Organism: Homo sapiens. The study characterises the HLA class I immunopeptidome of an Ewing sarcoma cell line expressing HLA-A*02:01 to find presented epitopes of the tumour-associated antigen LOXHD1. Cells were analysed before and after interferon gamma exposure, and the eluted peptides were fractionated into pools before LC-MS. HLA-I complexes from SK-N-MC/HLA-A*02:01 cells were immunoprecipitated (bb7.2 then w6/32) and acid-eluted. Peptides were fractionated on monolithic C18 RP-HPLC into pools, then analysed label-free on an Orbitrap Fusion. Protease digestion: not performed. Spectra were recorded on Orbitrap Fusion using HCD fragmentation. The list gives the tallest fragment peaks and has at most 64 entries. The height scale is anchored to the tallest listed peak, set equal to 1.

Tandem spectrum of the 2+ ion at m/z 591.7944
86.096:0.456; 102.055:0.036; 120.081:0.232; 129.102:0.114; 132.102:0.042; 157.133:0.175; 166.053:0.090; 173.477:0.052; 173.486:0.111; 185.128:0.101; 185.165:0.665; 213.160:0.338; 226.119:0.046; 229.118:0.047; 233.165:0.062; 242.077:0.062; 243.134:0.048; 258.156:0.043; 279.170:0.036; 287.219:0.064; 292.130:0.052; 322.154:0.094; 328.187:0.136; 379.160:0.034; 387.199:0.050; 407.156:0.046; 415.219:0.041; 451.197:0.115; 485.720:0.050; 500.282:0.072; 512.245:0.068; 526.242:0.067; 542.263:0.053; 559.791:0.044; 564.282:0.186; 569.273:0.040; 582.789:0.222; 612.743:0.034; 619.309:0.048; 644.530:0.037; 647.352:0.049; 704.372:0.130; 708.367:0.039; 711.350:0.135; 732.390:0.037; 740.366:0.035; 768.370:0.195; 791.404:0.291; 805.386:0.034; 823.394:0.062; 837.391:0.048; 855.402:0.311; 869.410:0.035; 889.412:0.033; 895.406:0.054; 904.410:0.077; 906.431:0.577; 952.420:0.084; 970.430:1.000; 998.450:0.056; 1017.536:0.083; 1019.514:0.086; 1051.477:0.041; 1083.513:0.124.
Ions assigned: {"y1+ +M(+15.99)": 166.053, "y2+ +R": 322.154, "y3+ +E": 451.197, "y4+ +L": 564.282, "y5+ +F": 711.350, "y6+ +G": 768.370, "y7+ +S": 855.402, "y8+ +D": 970.430, "y8++": 485.720, "y9+ +L": 1083.513, "y9++": 542.263, "b2+ +VL": 213.160, "b3+ +D": 328.187, "b4+ +S": 415.219, "b6+ +GF": 619.309, "b7+ +L": 732.390, "b9+ +ER": 1017.536, "y2-CH4SO+": 258.156, "y3-CH4SO+": 387.199, "y4-CH4SO+": 500.282, "y5-CH4SO+": 647.352, "y6-CH4SO+": 704.372, "y7-CH4SO+": 791.404, "y7-H2O+": 837.391, "y8-CH4SO+": 906.431, "y8-H2O+": 952.420, "y9-CH4SO+": 1019.514, "a2+": 185.165, "precursor-H2O++": 582.789, "LD internal": 229.118, "LE internal": 243.134, "SGF internal": 292.130, "DSGF internal": 407.156, "imm. L/I": 86.096, "imm. E": 102.055, "imm. F": 120.081}
Likeliest peptide: VLDSGFLERM(+15.99) [almost certain, 99%]
Elemental formula: C51H83N13O17S | Calculated mass: 1181.5751 Da | Precursor error: -0.7 ppm | From protein: Cytoplasmic dynein 1 heavy chain 1 (DYNC1H1, Q14204) | Protein positions: 2999-3008 | Taxon: Homo sapiens | Precursor neutral mass: 1181.574 Da
Probable second peptide in the scan: ALEEADKM(+15.99)FL, charge 2, m/z 591.79; its peaks: y1+ 132.102, b2+ 185.128, y2+ 279.170, y6+ 740.366, y7+ 869.410, b8+ 904.410, y8+ 998.450, b9+ 1051.477